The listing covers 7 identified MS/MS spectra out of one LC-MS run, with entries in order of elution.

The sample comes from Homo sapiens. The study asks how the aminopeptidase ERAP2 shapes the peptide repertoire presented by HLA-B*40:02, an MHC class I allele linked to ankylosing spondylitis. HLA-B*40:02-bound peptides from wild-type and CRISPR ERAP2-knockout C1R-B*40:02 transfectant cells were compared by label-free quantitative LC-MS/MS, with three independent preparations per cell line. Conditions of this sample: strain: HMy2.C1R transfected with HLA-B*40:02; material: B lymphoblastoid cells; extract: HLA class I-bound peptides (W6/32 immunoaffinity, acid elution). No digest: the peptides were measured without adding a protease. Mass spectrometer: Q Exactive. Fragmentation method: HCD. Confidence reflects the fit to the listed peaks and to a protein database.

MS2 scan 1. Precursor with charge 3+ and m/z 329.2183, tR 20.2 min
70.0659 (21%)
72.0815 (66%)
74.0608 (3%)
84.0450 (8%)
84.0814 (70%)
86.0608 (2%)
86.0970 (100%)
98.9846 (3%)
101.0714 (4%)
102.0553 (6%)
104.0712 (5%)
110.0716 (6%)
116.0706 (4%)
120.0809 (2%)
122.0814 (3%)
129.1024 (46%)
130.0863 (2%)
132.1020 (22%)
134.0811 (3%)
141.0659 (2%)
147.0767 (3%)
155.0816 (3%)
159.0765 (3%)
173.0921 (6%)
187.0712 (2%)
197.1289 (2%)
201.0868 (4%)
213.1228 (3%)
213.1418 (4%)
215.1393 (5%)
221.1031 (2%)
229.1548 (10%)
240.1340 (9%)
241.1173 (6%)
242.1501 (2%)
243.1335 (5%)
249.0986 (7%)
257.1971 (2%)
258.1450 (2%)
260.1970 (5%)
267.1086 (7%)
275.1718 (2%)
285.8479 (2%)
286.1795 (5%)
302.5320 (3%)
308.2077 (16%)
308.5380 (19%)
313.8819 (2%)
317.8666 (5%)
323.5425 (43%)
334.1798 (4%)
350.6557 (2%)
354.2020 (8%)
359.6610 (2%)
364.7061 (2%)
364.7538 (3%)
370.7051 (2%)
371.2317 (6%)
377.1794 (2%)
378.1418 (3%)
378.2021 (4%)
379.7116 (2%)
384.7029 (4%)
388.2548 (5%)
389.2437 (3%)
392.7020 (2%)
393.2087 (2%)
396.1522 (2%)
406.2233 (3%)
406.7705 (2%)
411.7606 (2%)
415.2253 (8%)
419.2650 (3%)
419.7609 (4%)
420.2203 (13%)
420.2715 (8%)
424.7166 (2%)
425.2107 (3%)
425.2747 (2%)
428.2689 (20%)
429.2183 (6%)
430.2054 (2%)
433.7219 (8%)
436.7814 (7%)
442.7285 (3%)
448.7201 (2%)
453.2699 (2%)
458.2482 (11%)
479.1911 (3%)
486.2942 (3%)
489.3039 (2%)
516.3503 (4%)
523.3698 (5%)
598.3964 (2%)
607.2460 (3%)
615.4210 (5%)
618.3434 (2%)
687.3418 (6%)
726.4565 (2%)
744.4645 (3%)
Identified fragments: y1 at 132.10, y3 at 388.25, y4 at 516.35, y5 at 615.42, y5(2+) at 308.21, y6(2+) at 364.75, b2 at 258.15, b3 at 371.23, b5 at 598.40, y2-H2O at 242.15, y2-NH3 at 243.13, y7-H2O(2+) at 420.27, b2-H2O at 240.13, b2-NH3 at 241.12, b3-NH3 at 354.20, b4-NH3 at 453.27, b7-NH3(2+) at 419.27, precursor-NH3(3+) at 323.54, int KK at 257.20, immonium V at 72.08, immonium E-H2O at 84.05, immonium K-NH3 at 84.08, immonium L/I at 86.10, immonium Q at 101.07, immonium E at 102.06
Shortlist:
1) KELVKKQL, probability 99%
Modified residues: none
Molecular formula: C45H84N12O12
Calculated mass: 984.6332 Da
Share of listed intensity explained: 53%
Organism: Homo sapiens
Observed mass: 984.633 Da
Order not fixed by the main ion series: K1-E2, K6-Q7

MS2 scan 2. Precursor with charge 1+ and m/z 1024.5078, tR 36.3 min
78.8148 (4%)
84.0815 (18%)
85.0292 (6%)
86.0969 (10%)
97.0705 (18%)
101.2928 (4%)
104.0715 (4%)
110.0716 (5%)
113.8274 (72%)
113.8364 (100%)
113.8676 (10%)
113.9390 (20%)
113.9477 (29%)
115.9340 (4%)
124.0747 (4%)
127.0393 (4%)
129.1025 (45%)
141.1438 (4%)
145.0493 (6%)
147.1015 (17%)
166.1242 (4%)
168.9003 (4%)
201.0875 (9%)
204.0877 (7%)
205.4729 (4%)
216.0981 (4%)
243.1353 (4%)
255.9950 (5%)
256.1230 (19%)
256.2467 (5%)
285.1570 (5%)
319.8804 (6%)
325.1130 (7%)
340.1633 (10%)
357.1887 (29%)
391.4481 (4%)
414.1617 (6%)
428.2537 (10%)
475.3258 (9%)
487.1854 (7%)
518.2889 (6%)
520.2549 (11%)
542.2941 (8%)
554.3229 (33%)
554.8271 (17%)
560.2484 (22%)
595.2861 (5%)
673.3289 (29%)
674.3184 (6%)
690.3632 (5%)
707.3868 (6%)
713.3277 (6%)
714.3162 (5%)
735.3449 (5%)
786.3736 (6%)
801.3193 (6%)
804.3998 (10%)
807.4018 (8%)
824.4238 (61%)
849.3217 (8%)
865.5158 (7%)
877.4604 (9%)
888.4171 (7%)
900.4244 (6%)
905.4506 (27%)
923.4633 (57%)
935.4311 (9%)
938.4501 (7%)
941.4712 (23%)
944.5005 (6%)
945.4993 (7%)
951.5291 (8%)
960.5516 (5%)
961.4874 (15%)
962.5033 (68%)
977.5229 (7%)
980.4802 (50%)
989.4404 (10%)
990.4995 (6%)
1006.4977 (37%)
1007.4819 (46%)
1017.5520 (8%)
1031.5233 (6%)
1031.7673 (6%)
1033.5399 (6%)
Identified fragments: y7 at 824.42, b2 at 201.09, b3 at 357.19, b4 at 520.25, b6 at 690.36, b7 at 804.40, b8 at 905.45, y7-NH3 at 807.40, b5-NH3 at 560.25, b6-NH3 at 673.33, b8-NH3 at 888.42, a8 at 877.46, precursor-H2O at 1006.50, precursor-NH3 at 1007.48, int GIN at 285.16, immonium L/I at 86.10
Shortlist:
1) AERYGINTT, probability 99%
Modified residues: none
Molecular formula: C43H69N13O16
Calculated mass: 1023.4985 Da
Share of listed intensity explained: 26%
Organism: Homo sapiens
Observed mass: 1023.501 Da
Order not fixed by the main ion series: A1-E2, G5-I6

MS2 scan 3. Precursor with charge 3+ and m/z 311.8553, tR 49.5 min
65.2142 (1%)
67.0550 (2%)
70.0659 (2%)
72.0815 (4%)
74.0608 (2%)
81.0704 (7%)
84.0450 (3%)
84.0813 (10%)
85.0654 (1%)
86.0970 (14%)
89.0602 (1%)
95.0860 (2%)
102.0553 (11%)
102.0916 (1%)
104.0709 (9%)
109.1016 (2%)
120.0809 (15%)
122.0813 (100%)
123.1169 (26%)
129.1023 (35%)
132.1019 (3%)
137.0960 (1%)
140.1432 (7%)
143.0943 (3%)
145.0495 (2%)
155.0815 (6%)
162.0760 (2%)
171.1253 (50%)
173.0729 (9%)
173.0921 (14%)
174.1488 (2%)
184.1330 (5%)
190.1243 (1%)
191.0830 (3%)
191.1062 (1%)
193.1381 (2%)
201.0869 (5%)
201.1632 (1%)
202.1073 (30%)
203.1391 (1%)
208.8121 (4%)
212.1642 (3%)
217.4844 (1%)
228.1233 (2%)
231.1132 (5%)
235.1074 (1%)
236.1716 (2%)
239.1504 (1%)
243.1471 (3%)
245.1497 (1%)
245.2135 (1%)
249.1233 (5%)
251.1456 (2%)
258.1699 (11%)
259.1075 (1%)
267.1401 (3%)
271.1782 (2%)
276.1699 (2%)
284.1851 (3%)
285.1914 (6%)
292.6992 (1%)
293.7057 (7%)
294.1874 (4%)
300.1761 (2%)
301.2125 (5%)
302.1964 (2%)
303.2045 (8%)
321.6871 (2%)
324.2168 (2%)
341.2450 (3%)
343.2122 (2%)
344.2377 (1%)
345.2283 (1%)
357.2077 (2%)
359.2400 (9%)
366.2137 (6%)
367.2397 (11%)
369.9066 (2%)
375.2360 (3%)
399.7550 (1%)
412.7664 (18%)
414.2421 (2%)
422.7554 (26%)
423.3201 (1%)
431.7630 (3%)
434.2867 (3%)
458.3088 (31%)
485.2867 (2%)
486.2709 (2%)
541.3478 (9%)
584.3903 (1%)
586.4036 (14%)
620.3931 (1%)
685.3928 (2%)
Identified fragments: y1 at 132.10, y2 at 203.14, y3 at 359.24, y4 at 458.31, y5 at 586.40, y5(2+) at 293.71, y6(2+) at 367.24, y7(2+) at 431.76, b2 at 201.09, b6(2+) at 366.21, y5-NH3(2+) at 285.19, y7-H2O(2+) at 422.76, b6-H2O(2+) at 357.21, a2 at 173.09, int FKV at 375.24, immonium V at 72.08, immonium E-H2O at 84.05, immonium K-NH3 at 84.08, immonium L/I at 86.10, immonium E at 102.06, immonium F at 120.08
Shortlist:
1) AEFKVRAL, probability 99%
Modified residues: none
Molecular formula: C43H72N12O11
Calculated mass: 932.5444 Da
Share of listed intensity explained: 31%
Organism: Homo sapiens
Observed mass: 932.544 Da
Order not fixed by the main ion series: none

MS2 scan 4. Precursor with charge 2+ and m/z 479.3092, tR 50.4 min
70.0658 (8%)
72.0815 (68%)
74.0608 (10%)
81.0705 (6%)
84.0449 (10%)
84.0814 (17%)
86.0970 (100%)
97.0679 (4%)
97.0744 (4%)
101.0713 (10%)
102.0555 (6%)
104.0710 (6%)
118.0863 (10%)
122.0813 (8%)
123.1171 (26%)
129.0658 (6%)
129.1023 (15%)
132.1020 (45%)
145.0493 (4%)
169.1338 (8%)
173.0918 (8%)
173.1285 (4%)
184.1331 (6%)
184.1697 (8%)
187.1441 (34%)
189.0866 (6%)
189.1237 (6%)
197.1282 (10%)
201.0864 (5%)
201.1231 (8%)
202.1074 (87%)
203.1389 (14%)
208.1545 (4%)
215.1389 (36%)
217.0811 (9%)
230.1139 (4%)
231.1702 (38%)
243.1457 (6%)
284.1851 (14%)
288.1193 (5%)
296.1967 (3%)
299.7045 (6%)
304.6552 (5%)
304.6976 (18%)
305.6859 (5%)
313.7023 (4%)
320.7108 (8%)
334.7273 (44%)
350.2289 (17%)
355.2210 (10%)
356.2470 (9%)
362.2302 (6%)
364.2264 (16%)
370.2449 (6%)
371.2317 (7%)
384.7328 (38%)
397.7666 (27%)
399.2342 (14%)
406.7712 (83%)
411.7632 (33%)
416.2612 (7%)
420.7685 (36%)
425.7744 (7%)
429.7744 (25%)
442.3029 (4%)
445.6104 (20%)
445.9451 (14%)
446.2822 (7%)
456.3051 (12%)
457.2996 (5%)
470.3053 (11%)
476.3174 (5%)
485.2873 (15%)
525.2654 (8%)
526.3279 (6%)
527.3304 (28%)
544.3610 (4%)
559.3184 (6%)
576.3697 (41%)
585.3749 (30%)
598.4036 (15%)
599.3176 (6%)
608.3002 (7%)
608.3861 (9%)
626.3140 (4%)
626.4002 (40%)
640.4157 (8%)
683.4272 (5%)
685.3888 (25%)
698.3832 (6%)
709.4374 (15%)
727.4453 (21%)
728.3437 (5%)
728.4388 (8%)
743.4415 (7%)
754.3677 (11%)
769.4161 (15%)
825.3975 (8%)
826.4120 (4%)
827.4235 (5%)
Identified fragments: y1 at 118.09, y2 at 231.17, b3 at 399.23, b4 at 527.33, b5 at 626.40, b5(2+) at 313.70, b6 at 727.45, b6(2+) at 364.23, b7(2+) at 420.77, b5-H2O at 608.39, b5-H2O(2+) at 304.70, b6-H2O at 709.44, b6-H2O(2+) at 355.22, b7-H2O(2+) at 411.76, a5 at 598.40, precursor-H2O(2+) at 470.31, int EIK at 371.23, int IKVT at 442.30, immonium V at 72.08, immonium T at 74.06, immonium E-H2O at 84.04, immonium K-NH3 at 84.08, immonium L/I at 86.10, immonium E at 102.06
Shortlist:
1) REIKVTLV, probability 95%
Modified residues: none
Molecular formula: C43H80N12O12
Calculated mass: 956.6019 Da
Share of listed intensity explained: 35%
Organism: Homo sapiens
Observed mass: 956.604 Da
Order not fixed by the main ion series: R1-I3

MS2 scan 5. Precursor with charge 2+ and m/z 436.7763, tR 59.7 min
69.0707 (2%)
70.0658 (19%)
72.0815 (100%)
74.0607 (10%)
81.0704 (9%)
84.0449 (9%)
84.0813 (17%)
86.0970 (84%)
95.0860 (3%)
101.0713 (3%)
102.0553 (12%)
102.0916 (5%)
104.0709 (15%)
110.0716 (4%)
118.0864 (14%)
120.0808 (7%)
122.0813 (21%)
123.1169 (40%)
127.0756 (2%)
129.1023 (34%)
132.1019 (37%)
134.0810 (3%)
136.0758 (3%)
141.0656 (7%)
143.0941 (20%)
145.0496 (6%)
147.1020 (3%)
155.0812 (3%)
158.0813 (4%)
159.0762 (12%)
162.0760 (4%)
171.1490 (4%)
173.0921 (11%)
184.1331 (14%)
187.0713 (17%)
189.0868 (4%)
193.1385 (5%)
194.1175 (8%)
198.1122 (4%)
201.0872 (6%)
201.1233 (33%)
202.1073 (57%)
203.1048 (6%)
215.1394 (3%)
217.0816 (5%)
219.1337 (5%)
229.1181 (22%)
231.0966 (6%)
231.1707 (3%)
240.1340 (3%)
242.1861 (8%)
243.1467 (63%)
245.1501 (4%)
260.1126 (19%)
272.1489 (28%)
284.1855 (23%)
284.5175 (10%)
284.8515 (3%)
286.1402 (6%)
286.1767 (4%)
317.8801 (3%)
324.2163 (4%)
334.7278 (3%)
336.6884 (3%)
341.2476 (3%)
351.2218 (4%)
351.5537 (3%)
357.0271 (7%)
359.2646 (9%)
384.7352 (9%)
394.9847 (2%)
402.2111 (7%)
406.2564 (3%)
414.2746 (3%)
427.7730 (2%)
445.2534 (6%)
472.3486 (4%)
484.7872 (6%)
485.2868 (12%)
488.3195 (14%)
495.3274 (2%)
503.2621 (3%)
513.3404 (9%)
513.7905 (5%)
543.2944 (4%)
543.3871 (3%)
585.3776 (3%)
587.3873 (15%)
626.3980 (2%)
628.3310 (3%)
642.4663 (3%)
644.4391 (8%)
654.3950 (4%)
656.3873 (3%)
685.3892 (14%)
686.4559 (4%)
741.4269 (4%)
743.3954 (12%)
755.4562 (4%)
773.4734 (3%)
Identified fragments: y1 at 132.10, y2 at 231.17, y3 at 359.26, y4 at 472.35, y5 at 543.39, y6 at 644.44, y7 at 773.47, b2 at 229.12, a2 at 201.12, precursor-H2O(2+) at 427.77, int TAI at 286.18, immonium V at 72.08, immonium T at 74.06, immonium E-H2O at 84.04, immonium K-NH3 at 84.08, immonium L/I at 86.10, immonium E at 102.06
Shortlist:
1) VETAIKVL, probability 99%
Modified residues: none
Molecular formula: C40H73N9O12
Calculated mass: 871.5379 Da
Share of listed intensity explained: 32%
Organism: Homo sapiens
Observed mass: 871.538 Da
Order not fixed by the main ion series: none

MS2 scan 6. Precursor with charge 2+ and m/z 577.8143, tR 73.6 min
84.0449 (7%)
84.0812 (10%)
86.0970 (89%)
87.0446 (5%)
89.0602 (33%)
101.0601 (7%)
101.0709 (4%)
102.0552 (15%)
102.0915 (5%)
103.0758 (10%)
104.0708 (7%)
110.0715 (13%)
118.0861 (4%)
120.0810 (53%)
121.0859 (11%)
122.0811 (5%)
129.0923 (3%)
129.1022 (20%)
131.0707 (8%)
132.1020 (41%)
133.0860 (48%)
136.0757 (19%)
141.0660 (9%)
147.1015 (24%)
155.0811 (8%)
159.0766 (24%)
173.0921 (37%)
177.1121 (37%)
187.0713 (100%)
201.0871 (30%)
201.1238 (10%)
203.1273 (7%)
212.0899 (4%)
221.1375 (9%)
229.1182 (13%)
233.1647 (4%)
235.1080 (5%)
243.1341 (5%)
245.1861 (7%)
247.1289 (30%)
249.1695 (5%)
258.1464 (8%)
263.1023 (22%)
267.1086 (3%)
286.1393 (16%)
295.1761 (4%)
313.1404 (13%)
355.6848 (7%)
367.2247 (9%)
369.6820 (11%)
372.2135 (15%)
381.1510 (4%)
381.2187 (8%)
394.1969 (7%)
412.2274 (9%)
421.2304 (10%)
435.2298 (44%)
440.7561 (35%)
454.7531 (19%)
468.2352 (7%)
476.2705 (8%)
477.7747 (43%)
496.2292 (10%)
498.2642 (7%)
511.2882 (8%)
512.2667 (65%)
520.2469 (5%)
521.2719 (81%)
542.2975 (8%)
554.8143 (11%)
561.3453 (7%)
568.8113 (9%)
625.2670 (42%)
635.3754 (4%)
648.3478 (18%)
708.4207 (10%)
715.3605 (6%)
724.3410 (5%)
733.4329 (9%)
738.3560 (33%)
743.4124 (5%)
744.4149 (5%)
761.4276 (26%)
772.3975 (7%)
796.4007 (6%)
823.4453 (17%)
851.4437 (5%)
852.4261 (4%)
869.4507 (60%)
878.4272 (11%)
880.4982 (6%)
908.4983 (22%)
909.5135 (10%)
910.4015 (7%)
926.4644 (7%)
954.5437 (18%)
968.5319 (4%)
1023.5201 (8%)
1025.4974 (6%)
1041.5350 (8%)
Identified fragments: y1 at 132.10, y2 at 247.13, y3 at 394.20, y5 at 635.38, y7 at 954.54, y7(2+) at 477.77, y8(2+) at 542.30, b2 at 201.09, b4 at 520.25, b5 at 648.35, b6 at 761.43, b6(2+) at 381.22, b7 at 908.50, b7(2+) at 454.75, b8 at 1023.52, b8(2+) at 512.27, y2-H2O at 229.12, b6-H2O(2+) at 372.21, a2 at 173.09, a6 at 733.43, a7 at 880.50, precursor-H2O(2+) at 568.81, immonium E-H2O at 84.04, immonium K-NH3 at 84.08, immonium L/I at 86.10, immonium E at 102.06, immonium F at 120.08, immonium Y at 136.08, immonium F iso1 at 121.09
Shortlist:
1) AEYRKLFDL, probability 99%
Modified residues: none
Molecular formula: C54H83N13O15
Calculated mass: 1153.6132 Da
Share of listed intensity explained: 39%
Organism: Homo sapiens
Observed mass: 1153.614 Da
Order not fixed by the main ion series: Y3-R4

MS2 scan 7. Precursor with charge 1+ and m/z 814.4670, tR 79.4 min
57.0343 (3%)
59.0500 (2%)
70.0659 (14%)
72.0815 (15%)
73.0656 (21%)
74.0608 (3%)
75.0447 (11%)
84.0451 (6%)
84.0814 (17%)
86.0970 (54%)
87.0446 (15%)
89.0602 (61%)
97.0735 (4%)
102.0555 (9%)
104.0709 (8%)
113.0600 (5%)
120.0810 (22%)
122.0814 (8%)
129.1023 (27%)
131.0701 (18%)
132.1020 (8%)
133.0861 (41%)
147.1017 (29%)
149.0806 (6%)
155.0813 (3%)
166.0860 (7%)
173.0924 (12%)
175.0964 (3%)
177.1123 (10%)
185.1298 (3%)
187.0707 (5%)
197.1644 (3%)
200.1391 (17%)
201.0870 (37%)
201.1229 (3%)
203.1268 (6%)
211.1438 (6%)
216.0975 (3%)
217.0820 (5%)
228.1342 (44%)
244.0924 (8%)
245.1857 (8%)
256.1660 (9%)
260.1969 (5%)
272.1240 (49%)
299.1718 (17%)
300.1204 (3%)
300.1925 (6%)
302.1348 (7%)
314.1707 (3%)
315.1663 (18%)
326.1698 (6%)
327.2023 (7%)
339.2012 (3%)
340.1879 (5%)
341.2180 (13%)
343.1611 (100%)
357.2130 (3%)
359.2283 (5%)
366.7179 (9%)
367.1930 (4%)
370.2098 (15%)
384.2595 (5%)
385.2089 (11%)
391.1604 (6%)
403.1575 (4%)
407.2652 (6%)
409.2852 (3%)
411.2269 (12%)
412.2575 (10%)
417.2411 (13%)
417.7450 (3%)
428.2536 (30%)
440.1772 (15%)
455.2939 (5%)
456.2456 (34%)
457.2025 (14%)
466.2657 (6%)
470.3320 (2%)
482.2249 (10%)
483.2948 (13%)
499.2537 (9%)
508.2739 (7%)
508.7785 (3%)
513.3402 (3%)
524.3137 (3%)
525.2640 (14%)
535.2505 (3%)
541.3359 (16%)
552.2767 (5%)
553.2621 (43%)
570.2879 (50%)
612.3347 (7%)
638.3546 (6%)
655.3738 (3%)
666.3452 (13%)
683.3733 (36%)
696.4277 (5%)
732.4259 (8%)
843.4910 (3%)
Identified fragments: y1 at 132.10, y2 at 245.19, y3 at 359.23, b2 at 201.09, b3 at 272.12, b4 at 343.16, b5 at 456.25, b6 at 570.29, b7 at 683.37, y3-H2O at 341.22, b6-H2O at 552.28, b6-NH3 at 553.26, b7-NH3 at 666.35, a2 at 173.09, a4 at 315.17, a5 at 428.25, a7 at 655.37, int AAI at 256.17, int AIN at 299.17, int AAIN at 370.21, int EAAI at 385.21, int AINI at 412.26, immonium E-H2O at 84.05, immonium L/I at 86.10, immonium E at 102.06
Shortlist:
1) AEAAINIL, probability 90%
2) NLLDNLL, probability 5%
Different peptides fit this precursor.
Modified residues: none
Molecular formula: C36H63N9O12
Calculated mass: 813.4596 Da
Share of listed intensity explained: 45%
Organism: Homo sapiens
Observed mass: 813.460 Da
Order not fixed by the main ion series: A1-E2